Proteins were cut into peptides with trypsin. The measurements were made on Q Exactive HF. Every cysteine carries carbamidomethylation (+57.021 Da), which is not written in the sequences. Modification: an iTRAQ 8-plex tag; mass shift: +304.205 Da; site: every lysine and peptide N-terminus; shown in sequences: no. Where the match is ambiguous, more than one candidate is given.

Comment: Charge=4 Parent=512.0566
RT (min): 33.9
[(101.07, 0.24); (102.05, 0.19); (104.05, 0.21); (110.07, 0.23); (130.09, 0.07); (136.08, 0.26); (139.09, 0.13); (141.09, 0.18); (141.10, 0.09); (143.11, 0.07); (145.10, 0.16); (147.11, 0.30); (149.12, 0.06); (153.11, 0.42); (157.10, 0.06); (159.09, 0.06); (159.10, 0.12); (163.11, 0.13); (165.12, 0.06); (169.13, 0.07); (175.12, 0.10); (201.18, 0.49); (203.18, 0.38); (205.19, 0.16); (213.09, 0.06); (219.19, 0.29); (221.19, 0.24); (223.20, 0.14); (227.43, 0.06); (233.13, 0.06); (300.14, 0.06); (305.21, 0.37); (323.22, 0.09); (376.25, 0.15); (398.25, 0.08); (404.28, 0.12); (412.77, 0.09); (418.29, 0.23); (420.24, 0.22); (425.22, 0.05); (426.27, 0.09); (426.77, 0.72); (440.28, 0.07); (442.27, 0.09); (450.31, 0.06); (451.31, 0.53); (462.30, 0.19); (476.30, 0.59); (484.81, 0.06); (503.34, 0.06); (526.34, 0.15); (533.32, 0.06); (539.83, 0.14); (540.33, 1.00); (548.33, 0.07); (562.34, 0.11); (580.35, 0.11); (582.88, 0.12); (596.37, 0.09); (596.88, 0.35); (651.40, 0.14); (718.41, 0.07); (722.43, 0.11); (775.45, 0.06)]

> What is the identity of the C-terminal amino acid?
Lysine [K].

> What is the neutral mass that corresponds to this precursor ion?
The value is 2044.197 Da, the product of (m/z − 1.00728) and 4.

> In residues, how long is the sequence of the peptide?
Residue count: 10.

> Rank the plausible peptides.
DKVQLMAAEK
Reliability: confident

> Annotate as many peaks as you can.
- 451.31: y1
- 580.35: y2
- 651.40: y3
- 722.43: y4
- 420.24: b1
- 426.77: b2^2+
- 476.30: b3^2+
- 540.33: b4^2+
- 596.88: b5^2+
- 562.34: y2-H2O
- 101.07: Imm-Q
- 102.05: Imm-E
- 104.05: Imm-M
- 305.21: cleaved tag